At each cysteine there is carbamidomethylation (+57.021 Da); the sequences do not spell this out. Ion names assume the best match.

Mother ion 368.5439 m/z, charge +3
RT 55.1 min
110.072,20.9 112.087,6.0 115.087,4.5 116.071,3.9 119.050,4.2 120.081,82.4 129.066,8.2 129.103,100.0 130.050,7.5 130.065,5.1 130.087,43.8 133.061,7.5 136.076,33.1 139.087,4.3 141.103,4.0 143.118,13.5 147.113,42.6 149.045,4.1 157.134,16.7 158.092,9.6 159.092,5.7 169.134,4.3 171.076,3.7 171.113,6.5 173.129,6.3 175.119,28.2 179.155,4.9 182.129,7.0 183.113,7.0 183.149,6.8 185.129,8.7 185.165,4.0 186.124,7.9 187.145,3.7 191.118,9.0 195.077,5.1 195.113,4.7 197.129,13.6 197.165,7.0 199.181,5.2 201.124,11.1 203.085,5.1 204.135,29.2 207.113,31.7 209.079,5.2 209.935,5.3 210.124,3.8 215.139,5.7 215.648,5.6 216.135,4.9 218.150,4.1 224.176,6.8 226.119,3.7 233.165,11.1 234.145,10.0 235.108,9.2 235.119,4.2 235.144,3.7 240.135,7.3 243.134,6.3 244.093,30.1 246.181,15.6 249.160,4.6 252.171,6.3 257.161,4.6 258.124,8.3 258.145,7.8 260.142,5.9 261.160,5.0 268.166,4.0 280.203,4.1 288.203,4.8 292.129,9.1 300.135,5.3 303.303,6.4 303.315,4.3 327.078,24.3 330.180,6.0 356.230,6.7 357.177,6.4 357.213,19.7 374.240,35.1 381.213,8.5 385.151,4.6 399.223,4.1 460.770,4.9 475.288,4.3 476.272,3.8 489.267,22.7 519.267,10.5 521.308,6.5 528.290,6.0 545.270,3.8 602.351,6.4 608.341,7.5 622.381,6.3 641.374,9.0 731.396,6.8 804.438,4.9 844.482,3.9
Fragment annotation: {"147.11": "y1 +K", "246.18": "y2 +V", "374.24": "y3 +Q", "489.27": "y4 +D", "602.35": "y5 +L", "731.40": "y6 +E", "844.48": "y7 +I", "260.14": "b2 +MK", "129.10": "y1-H2O", "130.09": "y1-NH3", "356.23": "y3-H2O", "357.21": "y3-NH3"}
Peptide matches:
* MKIELDQVK	99%
Chemical formula: C48H86N12O15S
Matched intensity: 28%
Source protein: Coiled-coil domain-containing protein 90B, mitochondrial (Ccdc90b, Q8C3X2)
Residues: 144-152
Protein's organism: Mus musculus
Measured neutral mass: 1102.610 Da

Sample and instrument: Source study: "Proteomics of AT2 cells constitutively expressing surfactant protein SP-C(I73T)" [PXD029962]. The sample was prepared from Mus musculus. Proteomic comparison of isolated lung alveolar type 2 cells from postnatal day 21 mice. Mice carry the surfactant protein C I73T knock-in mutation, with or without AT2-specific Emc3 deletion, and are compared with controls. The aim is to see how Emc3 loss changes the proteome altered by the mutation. Recorded for this sample: strain: C57BL/6J; material: isolated lung alveolar type 2 cells; genotype: wild type (WT/CreERT). The digestion used trypsin. Instrument: Q Exactive HF; fragmentation: HCD.